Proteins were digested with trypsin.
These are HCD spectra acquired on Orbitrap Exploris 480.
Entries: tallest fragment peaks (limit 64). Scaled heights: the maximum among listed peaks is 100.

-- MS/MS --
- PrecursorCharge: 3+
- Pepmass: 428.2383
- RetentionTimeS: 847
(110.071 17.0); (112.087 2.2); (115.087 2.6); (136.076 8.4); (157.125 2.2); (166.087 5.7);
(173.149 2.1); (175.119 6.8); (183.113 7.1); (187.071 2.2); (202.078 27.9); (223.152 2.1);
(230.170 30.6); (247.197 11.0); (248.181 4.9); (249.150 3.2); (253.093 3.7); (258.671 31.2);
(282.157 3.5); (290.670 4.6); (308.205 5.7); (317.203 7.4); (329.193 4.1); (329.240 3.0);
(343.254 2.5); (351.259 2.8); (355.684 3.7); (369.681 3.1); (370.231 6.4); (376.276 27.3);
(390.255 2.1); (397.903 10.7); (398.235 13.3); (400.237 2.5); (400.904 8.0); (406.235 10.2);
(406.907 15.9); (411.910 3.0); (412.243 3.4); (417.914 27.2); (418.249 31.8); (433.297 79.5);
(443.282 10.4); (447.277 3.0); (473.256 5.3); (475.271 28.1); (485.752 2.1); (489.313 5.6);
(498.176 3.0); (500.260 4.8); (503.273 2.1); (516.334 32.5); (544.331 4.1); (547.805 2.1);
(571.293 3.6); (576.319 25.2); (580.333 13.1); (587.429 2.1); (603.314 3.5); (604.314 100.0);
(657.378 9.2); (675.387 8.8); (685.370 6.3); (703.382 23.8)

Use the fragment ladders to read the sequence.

The uncharged mass of the precursor at m/z 428.2383 (3+) is 1281.693 Da.

In the y series, reading runs from the C-terminus and begins at water plus a proton (19.018):
y1 376.276: +357.258 = K(+229.16)
y2 433.297: +57.021 = G
y3 580.333: +147.036 = M(+15.99)
From the last y ion to the intact peptide (MH+): 702.37 = a stretch that the mass alone does not identify

For the b series, read from the N-terminus and start from a proton (1.007):
b1 317.203: +316.196 = S with the terminal +229.16
b2 418.249: +101.046 = T
b3 475.271: +57.022 = G
b4 604.314: +129.043 = E
b5 703.382: +99.068 = V
The last b ion falls 561.31 short of MH+ minus water, which corresponds to a stretch that the mass alone does not identify

The assignment is (+229.16)-STGEVM(+15.99)GK(+229.16), and calculation gives its mass as 1281.700 Da.

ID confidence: 90%
Peak assignments: 376.276: y1 | 433.297: y2 | 580.333: y3 | 290.670: y3++ | 317.203: b1 | 418.249: b2 | 475.271: b3 | 604.314: b4 | 703.382: b5 | 516.334: y3-CH4SO | 258.671: y3-CH4SO++ | 282.157: y3-NH3++ | 400.237: b2-H2O | 685.370: b5-H2O | 390.255: a2 | 447.277: a3 | 576.319: a4 | 675.387: a5 | 406.907: p-CH4SO+++ | 187.071: internal GE | 230.170: whole tag